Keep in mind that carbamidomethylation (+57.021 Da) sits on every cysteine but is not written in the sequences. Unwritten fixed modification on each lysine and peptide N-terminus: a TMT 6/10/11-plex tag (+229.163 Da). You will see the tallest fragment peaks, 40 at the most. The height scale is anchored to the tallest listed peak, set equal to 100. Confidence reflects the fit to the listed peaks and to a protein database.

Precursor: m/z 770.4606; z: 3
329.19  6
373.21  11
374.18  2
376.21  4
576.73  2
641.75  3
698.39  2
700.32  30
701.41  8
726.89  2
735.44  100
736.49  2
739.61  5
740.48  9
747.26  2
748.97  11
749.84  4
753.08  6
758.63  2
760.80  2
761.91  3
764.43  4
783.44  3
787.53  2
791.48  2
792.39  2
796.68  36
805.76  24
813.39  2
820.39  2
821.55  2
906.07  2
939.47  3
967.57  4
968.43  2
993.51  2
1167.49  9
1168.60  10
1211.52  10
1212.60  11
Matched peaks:
- 796.68: b12-H2O(2+)
- 700.32: y4
- 805.76: b12(2+)
- 748.97: b11(2+)
- 740.48: b4
- 701.41: y4 M+1
- 764.43: precursor-H2O(3+)
- 376.21: y1
- 698.39: b10(2+)
Proposed peptide: FILHEALVENTIPNIK
How sure: 0.90
PTMs: only the fixed ones; Chemical formula: C102[13C]8H179N23[15N]2O28; Calculated mass: 2308.3560 Da; Error: +1.7 ppm; Cleavages seen: 5 of 15; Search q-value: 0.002; Protein match: Opioid growth factor receptor-like protein 1 (Ogfrl1, Q8VE52); Taxon: Mus musculus; Observed mass: 2308.360 Da

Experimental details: The biological source of the sample is Mus musculus. Proteins were digested with trypsin. Fragmented using CID. Fragment masses are of low resolution, good to about 0.5 m/z.